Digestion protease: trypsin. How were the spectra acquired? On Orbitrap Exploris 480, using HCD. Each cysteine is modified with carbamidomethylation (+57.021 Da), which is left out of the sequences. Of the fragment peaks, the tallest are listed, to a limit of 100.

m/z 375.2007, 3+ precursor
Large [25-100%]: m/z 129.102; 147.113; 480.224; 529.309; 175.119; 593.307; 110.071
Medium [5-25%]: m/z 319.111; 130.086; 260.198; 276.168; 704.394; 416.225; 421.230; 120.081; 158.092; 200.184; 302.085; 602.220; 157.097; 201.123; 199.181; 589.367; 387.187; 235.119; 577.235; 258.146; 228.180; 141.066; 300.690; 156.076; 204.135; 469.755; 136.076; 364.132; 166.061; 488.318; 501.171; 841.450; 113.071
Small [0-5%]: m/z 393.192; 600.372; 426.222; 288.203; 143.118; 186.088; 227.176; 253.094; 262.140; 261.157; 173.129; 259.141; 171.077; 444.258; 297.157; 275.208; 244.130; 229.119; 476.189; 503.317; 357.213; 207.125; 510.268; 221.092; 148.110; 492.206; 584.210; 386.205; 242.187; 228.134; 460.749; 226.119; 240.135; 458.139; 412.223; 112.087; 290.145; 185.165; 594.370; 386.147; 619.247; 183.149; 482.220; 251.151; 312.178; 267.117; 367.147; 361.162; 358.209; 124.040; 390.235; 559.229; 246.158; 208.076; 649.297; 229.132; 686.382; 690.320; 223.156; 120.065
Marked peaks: 175.119 (y1 +R) | 276.168 (y2 +T) | 488.318 (y4 +LV) | 589.367 (y5 +T) | 704.394 (y6 +D) | 841.450 (y7 +H) | 421.230 (y7++) | 469.755 (y8++ +P) | 186.088 (b2 +NA) | 259.141 (y2-NH3) | 358.209 (y3-NH3) | 686.382 (y6-H2O) | 412.223 (y7-H2O++) | 460.749 (y8-H2O++) | 619.247 (b6-NH3) | 158.092 (a2) | 110.071 (H immonium) | 112.087 (R-NH3 immonium)
Top candidate: NAPHDTLVTR, 0.99
PTMs: none; Chemical formula: C47H78N16O16; Theoretical neutral mass: 1122.5782 Da; Error: +1.9 ppm; Bonds covered: 7 of 9; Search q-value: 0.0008; Measured neutral mass: 1122.580 Da; Stretches of unproven order: N1-A2, L7-V8
Likely interfering peptide: GVLSM(+15.99)AR [z=2] - 157.097 (b2) | 246.158 (y2) | 357.213 (b4) | 393.192 (y3) | 480.224 (y4) | 593.307 (y5)